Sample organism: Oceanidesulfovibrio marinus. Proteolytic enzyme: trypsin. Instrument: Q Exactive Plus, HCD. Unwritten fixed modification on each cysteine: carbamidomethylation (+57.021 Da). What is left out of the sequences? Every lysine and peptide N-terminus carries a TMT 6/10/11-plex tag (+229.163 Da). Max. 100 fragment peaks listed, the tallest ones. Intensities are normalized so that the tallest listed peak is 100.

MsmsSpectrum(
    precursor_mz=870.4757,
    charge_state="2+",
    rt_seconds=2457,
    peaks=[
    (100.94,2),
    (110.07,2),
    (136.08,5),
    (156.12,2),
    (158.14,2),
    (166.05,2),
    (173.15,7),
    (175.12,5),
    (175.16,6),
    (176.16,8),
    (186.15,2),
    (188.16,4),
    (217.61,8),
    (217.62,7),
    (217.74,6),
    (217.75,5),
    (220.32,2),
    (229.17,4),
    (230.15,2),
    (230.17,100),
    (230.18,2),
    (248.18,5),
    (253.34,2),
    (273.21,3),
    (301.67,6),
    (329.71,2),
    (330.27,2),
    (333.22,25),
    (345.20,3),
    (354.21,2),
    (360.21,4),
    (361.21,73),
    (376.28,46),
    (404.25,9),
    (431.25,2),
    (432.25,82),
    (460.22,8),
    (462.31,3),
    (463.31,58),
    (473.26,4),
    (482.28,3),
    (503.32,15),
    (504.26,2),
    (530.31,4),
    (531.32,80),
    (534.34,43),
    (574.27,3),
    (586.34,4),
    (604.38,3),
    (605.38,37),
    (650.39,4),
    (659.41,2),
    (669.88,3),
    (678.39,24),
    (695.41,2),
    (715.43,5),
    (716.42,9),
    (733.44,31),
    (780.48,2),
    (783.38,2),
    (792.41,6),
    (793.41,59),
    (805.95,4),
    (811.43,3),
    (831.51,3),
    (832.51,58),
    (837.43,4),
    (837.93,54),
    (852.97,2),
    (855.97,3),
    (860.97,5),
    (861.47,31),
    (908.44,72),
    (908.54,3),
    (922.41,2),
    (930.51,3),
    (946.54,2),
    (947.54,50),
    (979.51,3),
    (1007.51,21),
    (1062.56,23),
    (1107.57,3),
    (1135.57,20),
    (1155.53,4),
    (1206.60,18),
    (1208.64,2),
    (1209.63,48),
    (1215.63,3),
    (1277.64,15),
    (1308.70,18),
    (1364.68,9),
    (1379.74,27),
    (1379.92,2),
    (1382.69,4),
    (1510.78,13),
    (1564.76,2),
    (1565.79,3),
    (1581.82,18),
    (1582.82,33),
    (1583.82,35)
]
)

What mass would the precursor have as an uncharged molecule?
1738.937 Da, from (m/z − 1.00728) × 2.

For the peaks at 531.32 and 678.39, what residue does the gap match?
Gap 147.07: phenylalanine (F), residue mass 147.07.

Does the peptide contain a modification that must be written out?
No, none to report.

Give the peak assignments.
y1 +K (376.28), y2 +S (463.31), y3 +A (534.34), y4 +A (605.38), y5 +Q (733.44), y6 +V (832.51), y7 +D (947.54), y8 +D (1062.56), y9 +F (1209.63), y10 +V (1308.70), y11 +A (1379.74), b1 +M (361.21), b2 +A (432.25), b3 +V (531.32), b4 +F (678.39), b5 +D (793.41), b6 +D (908.44), b7 +V (1007.51), b8 +Q (1135.57), b9 +A (1206.60), b10 +A (1277.64), b11 +S (1364.68), y5-H2O (715.43), y5-NH3 (716.42), y7-NH3 (930.51), a1 (333.22), a2 (404.25), a3 (503.32), a4 (650.39), a7 (979.51), a8 (1107.57), parent-H2O²⁺ (861.47), cleaved tag (230.17)

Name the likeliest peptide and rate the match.
MAVFDDVQAASK (prob. 0.99)

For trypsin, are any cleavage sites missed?
Missed sites: 0.

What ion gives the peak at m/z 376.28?
That peak, m/z 376.28, is y1: the last residue (K), charge 1+.